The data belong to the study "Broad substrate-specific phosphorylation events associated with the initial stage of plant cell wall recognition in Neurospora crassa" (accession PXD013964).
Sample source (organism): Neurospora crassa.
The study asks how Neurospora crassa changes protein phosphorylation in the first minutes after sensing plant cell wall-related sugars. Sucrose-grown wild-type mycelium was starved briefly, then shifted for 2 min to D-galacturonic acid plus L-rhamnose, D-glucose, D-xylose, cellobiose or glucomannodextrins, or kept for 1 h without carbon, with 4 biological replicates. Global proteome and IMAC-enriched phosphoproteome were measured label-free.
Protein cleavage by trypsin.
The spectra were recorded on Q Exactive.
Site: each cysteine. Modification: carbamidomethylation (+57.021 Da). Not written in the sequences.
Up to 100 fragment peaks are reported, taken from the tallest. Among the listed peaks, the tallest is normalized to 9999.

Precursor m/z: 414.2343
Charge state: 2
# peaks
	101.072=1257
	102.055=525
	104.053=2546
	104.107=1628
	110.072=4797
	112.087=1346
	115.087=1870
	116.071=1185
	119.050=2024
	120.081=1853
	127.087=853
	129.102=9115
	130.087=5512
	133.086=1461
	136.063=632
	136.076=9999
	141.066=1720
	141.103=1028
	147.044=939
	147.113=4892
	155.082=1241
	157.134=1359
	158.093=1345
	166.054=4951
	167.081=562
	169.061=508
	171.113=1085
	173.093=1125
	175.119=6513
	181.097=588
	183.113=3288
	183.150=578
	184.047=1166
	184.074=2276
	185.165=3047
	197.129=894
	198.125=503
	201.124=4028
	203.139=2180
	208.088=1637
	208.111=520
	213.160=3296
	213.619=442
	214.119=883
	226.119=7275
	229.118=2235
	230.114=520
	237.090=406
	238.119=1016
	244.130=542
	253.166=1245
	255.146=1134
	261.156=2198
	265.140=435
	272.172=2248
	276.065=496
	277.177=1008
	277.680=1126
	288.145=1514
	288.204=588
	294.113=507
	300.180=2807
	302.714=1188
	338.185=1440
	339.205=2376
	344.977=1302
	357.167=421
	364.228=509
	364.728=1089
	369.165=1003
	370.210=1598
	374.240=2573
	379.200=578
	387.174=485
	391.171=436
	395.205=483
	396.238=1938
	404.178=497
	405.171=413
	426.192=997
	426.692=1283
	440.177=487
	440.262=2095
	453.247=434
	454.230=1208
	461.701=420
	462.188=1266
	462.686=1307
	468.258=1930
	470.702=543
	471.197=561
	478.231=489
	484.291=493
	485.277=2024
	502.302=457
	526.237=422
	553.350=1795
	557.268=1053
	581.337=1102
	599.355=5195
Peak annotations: {"y1-H2O": 129.10, "y1-NH3": 130.09, "y5": 599.36, "y1": 147.11, "a2": 201.12, "y5^2": 300.18, "y3": 374.24, "b2": 229.12, "y2": 261.16, "y4-NH3": 485.28, "immonium Q": 101.07, "b4": 454.23, "y2-NH3": 244.13, "y4-H2O": 484.29, "y4": 502.30}
Peptide: IDPQLNK
Confidence: 98%
Molecular formula: C36H62N10O12
Calculated monoisotopic mass: 826.4549 Da
Explained intensity: 26%
Measured neutral mass: 826.454 Da
Order taken from the database: I1-D2